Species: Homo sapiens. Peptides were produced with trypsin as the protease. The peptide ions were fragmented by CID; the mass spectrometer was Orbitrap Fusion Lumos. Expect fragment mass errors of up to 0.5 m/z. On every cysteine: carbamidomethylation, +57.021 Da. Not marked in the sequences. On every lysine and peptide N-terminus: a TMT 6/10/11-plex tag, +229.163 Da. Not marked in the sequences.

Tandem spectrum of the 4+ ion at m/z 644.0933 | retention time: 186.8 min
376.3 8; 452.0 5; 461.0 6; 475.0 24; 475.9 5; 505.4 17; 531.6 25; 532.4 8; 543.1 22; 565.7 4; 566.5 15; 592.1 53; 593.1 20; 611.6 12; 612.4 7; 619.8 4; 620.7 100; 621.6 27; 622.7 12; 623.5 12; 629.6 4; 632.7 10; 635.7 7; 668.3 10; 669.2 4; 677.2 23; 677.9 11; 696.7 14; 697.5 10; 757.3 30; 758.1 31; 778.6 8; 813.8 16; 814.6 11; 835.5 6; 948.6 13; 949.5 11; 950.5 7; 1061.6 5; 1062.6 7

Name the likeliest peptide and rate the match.
CDICGIICIGPNVLM[Oxidation]VHK
Posterior probability: 99%

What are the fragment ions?
y1 376.3 | b2 or y11+++ 505.4 | y8++ 592.1 | y9++ 620.7 | y10++ 677.2 | b10++ 696.7 | y11++ 757.3 | y12++ 813.8 | b5 835.5 | b6 948.6 | b7 1061.6

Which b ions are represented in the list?
b5, b6, b7 and b10.